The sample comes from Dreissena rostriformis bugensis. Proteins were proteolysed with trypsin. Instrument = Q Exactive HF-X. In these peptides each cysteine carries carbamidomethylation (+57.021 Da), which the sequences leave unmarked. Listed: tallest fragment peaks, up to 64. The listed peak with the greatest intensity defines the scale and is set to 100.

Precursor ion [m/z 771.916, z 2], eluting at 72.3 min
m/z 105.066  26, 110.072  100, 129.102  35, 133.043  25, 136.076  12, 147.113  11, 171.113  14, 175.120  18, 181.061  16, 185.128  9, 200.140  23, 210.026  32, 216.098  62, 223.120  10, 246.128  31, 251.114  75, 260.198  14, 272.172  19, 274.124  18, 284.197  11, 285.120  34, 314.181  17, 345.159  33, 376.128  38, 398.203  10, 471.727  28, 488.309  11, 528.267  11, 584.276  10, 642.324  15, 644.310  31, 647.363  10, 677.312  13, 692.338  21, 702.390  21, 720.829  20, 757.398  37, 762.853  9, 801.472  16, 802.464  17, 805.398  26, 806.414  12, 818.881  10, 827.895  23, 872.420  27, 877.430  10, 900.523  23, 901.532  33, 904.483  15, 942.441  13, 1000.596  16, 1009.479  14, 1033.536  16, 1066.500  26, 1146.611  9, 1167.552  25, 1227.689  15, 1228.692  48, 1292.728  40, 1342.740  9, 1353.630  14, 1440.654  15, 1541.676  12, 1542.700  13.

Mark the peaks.
147.11,y1 +K
260.20,y2 +L
488.31,y4 +VE
1292.73,y11
251.11,b2 +[Acetyl]-AH
942.44,b8
471.73,b8^2+
528.27,b9^2+ +I
642.32,b11^2+ +VE
129.10,y1-H2O
223.12,a2
692.34,internal PLSEHQ
110.07,immonium H

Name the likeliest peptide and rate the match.
[Acetyl]-AHPLSEHQIVELK, very strong
Probable second peptide in the scan: AKNPMVVVGSAALQR (2+, m/z 770.93): y1 175.12, b2 200.14, b3 314.18, y7 702.39, y9 900.52, y12 1227.69